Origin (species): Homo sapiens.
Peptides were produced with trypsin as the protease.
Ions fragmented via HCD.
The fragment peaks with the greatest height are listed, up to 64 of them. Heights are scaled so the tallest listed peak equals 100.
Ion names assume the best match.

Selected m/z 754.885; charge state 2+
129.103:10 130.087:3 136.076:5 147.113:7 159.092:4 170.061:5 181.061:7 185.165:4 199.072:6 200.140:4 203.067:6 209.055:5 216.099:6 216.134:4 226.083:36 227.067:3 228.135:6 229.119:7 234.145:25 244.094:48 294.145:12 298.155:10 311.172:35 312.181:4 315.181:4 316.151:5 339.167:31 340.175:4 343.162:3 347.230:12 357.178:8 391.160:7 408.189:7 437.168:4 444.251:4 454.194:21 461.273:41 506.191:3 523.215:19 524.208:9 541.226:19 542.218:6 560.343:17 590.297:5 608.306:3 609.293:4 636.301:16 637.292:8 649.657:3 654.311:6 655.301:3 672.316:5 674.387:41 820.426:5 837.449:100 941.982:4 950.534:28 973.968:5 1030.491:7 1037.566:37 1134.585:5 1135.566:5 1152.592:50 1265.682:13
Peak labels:
147.11  y1
234.15  y2
347.23  y3
461.27  y4
560.34  y5
674.39  y6
837.45  y7
950.53  y8
1037.57  y9
1152.59  y10
1265.68  y11
244.09  b2
357.18  b3
672.32  b6
129.10  y1-H2O
130.09  y1-NH3
216.13  y2-H2O
444.25  y4-NH3
820.43  y7-NH3
1134.59  y10-H2O
1135.57  y10-NH3
226.08  b2-H2O
227.07  b2-NH3
339.17  b3-H2O
454.19  b4-H2O
541.23  b5-H2O
654.31  b6-H2O
655.30  b6-NH3
1030.49  b9-H2O
216.10  a2
200.14  internal NI-CO
203.07  internal DS
228.14  internal NI
229.12  internal ID
316.15  internal IDS
343.16  internal NID
136.08  Imm-Y
Peptide call: ENIDSLYNVNLSK
How sure: 99%
PTMs: none
Monoisotopic mass: 1507.7518 Da
Intensity explained: 76%
Bonds covered: 11 of 12
Taxon: Homo sapiens
Observed mass: 1507.755 Da
Order taken from the database: E1-N2